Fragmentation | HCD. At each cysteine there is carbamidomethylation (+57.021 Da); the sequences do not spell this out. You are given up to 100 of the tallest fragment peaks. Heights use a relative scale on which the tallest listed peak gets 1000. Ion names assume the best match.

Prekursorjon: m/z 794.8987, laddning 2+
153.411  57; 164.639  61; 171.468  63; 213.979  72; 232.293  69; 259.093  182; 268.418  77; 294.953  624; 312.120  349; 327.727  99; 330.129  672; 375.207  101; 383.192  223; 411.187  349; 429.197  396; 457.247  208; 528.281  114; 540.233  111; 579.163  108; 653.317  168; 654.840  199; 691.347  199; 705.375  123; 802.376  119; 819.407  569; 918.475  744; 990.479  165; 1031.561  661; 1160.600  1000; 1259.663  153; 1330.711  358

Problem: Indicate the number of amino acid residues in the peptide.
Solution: 13 amino acid residues.

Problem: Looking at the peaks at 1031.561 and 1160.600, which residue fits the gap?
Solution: The interval measures 129.039 and matches glutamate (E), residue mass 129.043.

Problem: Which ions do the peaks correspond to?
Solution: 259.093 b(2); 312.120 b(3)-H2O; 330.129 b(3); 411.187 b(4)-H2O; 429.197 b(4); 457.247 y(3); 528.281 y(4); 540.233 b(5)-H2O; 653.317 b(6)-H2O; 691.347 y(5); 802.376 y(6)-NH3; 819.407 y(6); 918.475 y(7); 1031.561 y(8); 1160.600 y(9); 1259.663 y(10); 1330.711 y(11)

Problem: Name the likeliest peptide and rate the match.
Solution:
1) EEAVELVQYAYFK (99%)